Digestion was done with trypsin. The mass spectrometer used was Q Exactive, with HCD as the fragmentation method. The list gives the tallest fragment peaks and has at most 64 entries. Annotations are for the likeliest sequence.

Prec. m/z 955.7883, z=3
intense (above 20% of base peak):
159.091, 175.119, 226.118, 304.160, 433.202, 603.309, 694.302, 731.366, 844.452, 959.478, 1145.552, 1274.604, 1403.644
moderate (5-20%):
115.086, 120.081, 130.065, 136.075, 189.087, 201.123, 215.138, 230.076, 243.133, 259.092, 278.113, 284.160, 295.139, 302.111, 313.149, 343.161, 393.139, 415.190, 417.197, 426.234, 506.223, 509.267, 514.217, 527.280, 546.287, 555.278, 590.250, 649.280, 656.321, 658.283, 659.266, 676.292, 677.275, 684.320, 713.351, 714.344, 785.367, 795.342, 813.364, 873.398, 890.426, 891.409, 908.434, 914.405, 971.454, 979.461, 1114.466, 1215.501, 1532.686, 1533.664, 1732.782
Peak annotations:
* 175.12 = y1
* 304.16 = y2
* 433.20 = y3
* 546.29 = y4
* 603.31 = y5
* 731.37 = y6
* 844.45 = y7
* 959.48 = y8
* 1145.55 = y9
* 1274.60 = y10
* 1403.64 = y11
* 1532.69 = y12
* 1732.78 = y14
* 979.46 = y16²⁺
* 189.09 = b2
* 417.20 = b4
* 694.30 = b6
* 908.43 = b8
* 415.19 = y3-H2O
* 713.35 = y6-H2O
* 714.34 = y6-NH3
* 284.16 = b3-H2O
* 514.22 = b5-NH3
* 676.29 = b6-H2O
* 677.28 = b6-NH3
* 890.43 = b8-H2O
* 891.41 = b8-NH3
* 201.12 = internal SL
* 215.14 = internal TI
* 226.12 = internal PQ
* 230.08 = internal DN
* 243.13 = internal LE
* 259.09 = internal EE
* 278.11 = internal NY
* 295.14 = internal PQS-H2O
* 302.11 = internal WD
* 313.15 = internal PQS
* 343.16 = internal IDN
* 393.14 = internal DNY
* 426.23 = internal PQSL
* 506.22 = internal IDNY
* 555.28 = internal PQSLE
* 684.32 = internal PQSLEE
* 136.08 = imm(Y)
* 159.09 = imm(W)
Hits:
1) STIDNYITPQSLEEEWDIQGLEER (prob. 99%)
Modifications: none; Elemental formula: C124H189N31O47; Calculated mass: 2864.3352 Da; Observed mass: 2864.343 Da